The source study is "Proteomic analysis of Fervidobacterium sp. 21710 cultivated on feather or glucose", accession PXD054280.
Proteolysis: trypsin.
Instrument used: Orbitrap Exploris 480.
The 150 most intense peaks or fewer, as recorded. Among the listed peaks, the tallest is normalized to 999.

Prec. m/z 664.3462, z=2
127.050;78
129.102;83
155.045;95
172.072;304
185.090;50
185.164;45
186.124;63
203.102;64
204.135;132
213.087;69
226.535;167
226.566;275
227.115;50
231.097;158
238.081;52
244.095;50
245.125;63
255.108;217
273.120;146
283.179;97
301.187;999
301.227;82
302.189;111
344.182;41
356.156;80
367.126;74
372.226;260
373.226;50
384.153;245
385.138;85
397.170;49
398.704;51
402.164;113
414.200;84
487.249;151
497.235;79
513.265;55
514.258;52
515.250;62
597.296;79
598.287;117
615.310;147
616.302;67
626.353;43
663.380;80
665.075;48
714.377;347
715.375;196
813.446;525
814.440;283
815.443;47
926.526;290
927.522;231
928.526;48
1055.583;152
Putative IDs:
- GNTQ[+0.9840]IVVQDAPGK - near certain
PTMs: deamidation on Q4
Monoisotopic mass: 1326.6779 Da
Precursor mass error: -0.1 ppm
Explained intensity: 77%
Bond coverage: 10 of 12
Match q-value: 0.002
Peaks accounted for:
301.187 y3+
813.446 y8+
714.377 y7+
172.072 b2+
926.526 y9+
372.226 y4+
384.153 b4-H2O+
927.522 y9+ isotope
255.108 b3-H2O+
715.375 y7+ isotope
231.097 internal TQ[+0.9840]
1055.583 y10+
487.249 y5+
615.310 y6+
273.120 b3+
204.135 y2+
598.287 y6-NH3+
402.164 b4+
302.189 y3+ isotope
283.179 y3-H2O+
155.045 b2-NH3+
385.138 b4-NH3+
414.200 internal VQDA
129.102 y1-H2O+
497.235 b5-H2O+
597.296 b6-NH3+
213.087 internal TQ[+0.9840]-H2O
203.102 internal TQ[+0.9840]-CO
245.125 a3+
186.124 y2-H2O+
515.250 b5+
373.226 y4+ isotope
244.095 internal QD
928.526 y9+ 2nd isotope
344.182 internal TQ[+0.9840]I